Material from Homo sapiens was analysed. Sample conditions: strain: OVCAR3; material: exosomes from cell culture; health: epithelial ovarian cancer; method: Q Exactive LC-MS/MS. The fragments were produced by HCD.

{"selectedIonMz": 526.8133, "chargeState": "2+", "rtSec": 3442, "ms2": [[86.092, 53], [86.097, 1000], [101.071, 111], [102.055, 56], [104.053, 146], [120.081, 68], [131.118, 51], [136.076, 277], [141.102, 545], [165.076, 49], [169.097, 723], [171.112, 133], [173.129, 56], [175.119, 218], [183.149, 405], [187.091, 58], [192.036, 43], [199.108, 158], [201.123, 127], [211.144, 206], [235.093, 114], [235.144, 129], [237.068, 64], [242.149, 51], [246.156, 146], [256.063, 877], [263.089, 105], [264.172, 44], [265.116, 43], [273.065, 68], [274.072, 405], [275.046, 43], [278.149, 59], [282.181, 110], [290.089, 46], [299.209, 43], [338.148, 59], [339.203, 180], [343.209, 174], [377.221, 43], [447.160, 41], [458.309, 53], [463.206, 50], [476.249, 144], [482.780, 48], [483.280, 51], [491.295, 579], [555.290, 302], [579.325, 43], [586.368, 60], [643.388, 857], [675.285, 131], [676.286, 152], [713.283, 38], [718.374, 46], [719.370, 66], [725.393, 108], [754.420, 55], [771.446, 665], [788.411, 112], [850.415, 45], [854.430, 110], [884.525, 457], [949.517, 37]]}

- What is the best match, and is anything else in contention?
  #1 APLQGQLVAR, high, 99%

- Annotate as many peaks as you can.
  86.097: imm(L/I)
643.388: y(6)
169.097: b(2)
771.446: y(7)
491.295: y(9)^2+
141.102: a(2)
884.525: y(8)
183.149: internal-PL-CO
175.119: y(1)
211.144: internal-PL
339.203: internal-PLQ
246.156: y(2)
171.112: internal-VA
101.071: imm(Q)
282.181: b(3)
586.368: y(5)
754.420: y(7)-NH3
458.309: y(4)
483.280: y(9)-NH3^2+ iso1
242.149: internal-LQ
482.780: y(9)-NH3^2+
264.172: b(3)-H2O